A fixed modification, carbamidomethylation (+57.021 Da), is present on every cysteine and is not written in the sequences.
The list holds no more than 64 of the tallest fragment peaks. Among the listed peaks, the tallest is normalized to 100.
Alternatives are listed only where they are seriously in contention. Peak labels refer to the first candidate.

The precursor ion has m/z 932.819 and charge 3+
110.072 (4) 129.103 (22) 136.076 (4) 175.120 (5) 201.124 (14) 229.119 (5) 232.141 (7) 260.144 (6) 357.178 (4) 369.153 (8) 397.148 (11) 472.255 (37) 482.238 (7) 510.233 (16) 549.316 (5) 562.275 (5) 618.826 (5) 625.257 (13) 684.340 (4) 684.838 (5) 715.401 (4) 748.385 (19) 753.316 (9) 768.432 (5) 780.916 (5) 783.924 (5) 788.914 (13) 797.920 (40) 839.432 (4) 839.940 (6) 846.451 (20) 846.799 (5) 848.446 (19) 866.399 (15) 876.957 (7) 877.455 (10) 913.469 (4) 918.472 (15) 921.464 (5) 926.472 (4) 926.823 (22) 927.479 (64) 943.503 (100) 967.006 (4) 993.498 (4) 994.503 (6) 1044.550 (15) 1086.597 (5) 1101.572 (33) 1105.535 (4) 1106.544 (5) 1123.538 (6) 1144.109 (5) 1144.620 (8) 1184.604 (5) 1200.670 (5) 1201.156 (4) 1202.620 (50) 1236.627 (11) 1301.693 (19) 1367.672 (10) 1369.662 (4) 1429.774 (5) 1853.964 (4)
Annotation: {"175.120": "y1", "549.316": "y4", "846.451": "y7", "943.503": "y8", "472.255": "y8^2+", "1044.550": "y9", "1101.572": "y10", "1202.620": "y11", "1301.693": "y12", "1429.774": "y13", "715.401": "y13^2+", "780.916": "y14^2+", "1086.597": "y19^2+", "1144.109": "y20^2+", "1200.670": "y21^2+", "397.148": "b4", "510.233": "b5", "625.257": "b6", "753.316": "b7", "866.399": "b8", "994.503": "b9", "1123.538": "b10", "562.275": "b10^2+", "1236.627": "b11", "618.826": "b11^2+", "1367.672": "b12", "684.340": "b12^2+", "748.385": "b13^2+", "797.920": "b14^2+", "848.446": "b15^2+", "876.957": "b16^2+", "1853.964": "b17", "927.479": "b17^2+", "926.472": "y8-NH3", "1184.604": "y11-H2O", "1105.535": "b10-H2O", "788.914": "b14-H2O^2+", "839.432": "b15-H2O^2+", "839.940": "b15-NH3^2+", "918.472": "b17-H2O^2+", "967.006": "b18-H2O^2+", "369.153": "a4", "482.238": "a5", "926.823": "precursor-H2O^3+", "201.124": "internal-VT", "229.119": "internal-LD", "260.144": "internal-MK", "357.178": "internal-LDQ", "110.072": "immonium H", "684.838": "b12^2+ iso1", "877.455": "b16^2+ iso1", "1106.544": "b10-H2O iso1", "1144.620": "y20^2+ iso1"}
Possible identities:
1. GSDHLDQLKEIMKVTGTPPAEFVQR | 0.99
Modified residues: none | Calculated monoisotopic mass: 2795.4276 Da | Explained intensity: 91% | Backbone bonds with an ion: 17 of 24 | From protein: Mitogen-activated protein kinase 12 (MAPK12, P53778) | Order not shown by the fragments: G1-H4, P19-E21, F22-Q24

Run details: Species sampled: Homo sapiens. For digestion, trypsin was used. Fragmentation mode: HCD.